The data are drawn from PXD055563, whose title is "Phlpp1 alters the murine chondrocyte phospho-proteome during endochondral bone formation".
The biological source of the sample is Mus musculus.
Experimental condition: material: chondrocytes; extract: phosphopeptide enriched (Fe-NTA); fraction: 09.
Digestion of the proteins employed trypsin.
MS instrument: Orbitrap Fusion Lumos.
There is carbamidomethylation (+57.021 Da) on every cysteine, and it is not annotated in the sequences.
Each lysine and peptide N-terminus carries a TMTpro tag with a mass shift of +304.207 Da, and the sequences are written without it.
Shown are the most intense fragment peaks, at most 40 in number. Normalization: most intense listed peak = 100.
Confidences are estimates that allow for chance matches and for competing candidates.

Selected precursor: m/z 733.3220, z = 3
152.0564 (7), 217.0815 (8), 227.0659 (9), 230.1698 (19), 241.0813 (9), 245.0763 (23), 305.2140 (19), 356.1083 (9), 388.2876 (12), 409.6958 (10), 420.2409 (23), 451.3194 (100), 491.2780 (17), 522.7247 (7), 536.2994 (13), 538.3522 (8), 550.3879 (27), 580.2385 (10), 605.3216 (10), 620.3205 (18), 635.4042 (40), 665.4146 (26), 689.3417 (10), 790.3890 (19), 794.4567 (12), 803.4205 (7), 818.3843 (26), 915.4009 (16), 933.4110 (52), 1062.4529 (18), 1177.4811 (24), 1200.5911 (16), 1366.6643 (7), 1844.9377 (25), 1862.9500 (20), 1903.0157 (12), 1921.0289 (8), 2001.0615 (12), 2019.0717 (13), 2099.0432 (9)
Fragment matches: 451.3194 [y1+ +K] | 550.3879 [y2+ +V] | 665.4146 [y3+ +D] | 794.4567 [y4+ +E] | 420.2409 [b1+ +D] | 491.2780 [b2+ +A] | 620.3205 [b3+ +E] | 689.3417 [b4-H3PO4+] | 818.3843 [b5-H3PO4+] | 933.4110 [b6-H3PO4+] | 1062.4529 [b7-H3PO4+] | 1177.4811 [b8-H3PO4+] | 217.0815 [ED-CO internal] | 227.0659 [ED-H2O internal] | 245.0763 [ED internal] | 305.2140 [tag ion]
Putative IDs:
1) DAES[Phospho]EDEDEEDVK, very strong, 99%
Formula: C74[13C]14H139N16[15N]4O42P
Calculated mass: 2196.9444 Da
Precursor error: -0.1 ppm
Matched intensity: 56%
Bonds covered: 7 of 12
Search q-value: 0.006
Observed mass: 2196.944 Da
Specificity: one end was not made by the enzyme